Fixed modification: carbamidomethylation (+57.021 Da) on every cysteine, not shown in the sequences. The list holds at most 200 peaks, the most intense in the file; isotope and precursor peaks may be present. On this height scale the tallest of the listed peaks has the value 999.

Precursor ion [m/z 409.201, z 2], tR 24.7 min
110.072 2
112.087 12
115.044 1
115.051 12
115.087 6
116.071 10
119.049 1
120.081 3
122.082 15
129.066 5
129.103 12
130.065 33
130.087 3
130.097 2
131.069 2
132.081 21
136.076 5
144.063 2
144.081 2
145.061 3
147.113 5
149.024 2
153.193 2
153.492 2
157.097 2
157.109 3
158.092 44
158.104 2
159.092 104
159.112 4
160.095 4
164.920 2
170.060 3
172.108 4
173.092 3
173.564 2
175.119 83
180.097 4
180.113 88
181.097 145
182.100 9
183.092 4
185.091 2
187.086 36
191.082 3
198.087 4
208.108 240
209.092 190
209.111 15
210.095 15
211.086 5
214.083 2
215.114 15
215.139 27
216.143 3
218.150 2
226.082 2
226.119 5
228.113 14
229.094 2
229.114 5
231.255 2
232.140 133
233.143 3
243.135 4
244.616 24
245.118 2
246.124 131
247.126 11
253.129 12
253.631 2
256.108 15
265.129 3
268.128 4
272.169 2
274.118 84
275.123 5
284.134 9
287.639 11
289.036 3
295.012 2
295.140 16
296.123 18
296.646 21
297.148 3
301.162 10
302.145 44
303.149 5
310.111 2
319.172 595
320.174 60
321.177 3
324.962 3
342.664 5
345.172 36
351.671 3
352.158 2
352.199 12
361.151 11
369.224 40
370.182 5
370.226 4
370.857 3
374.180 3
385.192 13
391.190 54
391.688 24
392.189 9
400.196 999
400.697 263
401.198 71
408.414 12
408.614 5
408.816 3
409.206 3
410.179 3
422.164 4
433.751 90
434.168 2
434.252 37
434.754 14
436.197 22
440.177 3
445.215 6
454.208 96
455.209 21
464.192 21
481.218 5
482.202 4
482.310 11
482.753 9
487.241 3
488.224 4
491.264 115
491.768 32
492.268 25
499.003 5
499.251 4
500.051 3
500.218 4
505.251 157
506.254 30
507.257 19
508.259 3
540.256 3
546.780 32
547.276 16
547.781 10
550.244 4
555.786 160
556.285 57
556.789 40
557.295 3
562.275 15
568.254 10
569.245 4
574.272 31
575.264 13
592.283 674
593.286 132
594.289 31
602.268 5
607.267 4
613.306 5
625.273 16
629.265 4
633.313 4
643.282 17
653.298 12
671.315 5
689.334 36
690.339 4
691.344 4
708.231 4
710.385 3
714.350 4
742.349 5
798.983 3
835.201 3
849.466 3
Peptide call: QPSWSGR
Conf.: secure
Modifications: none
Molecular formula: C35H52N12O11
Calculated monoisotopic mass: 816.3879 Da
Matched intensity: 72%
Order not fixed by the main ion series: none
Ion assignments:
112.087,imm R-NH3
145.061,SG internal
157.097,PS-CO internal
157.109,y1-H2O
158.092,y1-NH3
159.092,imm W
160.095,imm W 13C
175.119,y1
185.091,PS internal
208.108,b2-H2O
209.092,b2-NH3
209.111,b2-H2O 13C
210.095,b2-NH3 13C
215.114,y2-NH3
226.119,b2
232.140,y2
233.143,y2 13C
244.616,y4-NH3++
245.118,y4-NH3++ 13C
246.124,SW-CO internal
247.126,SW-CO internal 13C
253.129,y4++
253.631,y4++ 13C
256.108,SW-H2O internal
274.118,SW internal
275.123,SW internal 13C
287.639,y5-H2O++
295.140,b3-H2O
296.123,b3-NH3
296.646,y5++
297.148,y5++ 13C
301.162,y3-H2O
302.145,y3-NH3
303.149,y3-NH3 13C
319.172,y3
320.174,y3 13C
321.177,y3 13C2
345.172,y6++
361.151,SWS internal
400.196,prec-H2O++
400.697,prec-H2O++ 13C
401.198,prec-H2O++ 13C2
481.218,b4-H2O
482.202,b4-NH3
487.241,y4-H2O
488.224,y4-NH3
505.251,y4
506.254,y4 13C
507.257,y4 13C2
508.259,y4 13C3
568.254,b5-H2O
574.272,y5-H2O
592.283,y5
593.286,y5 13C
594.289,y5 13C2
625.273,b6-H2O
643.282,b6
689.334,y6
690.339,y6 13C

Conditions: Taxonomy: Homo sapiens. Which fragmentation method? HCD.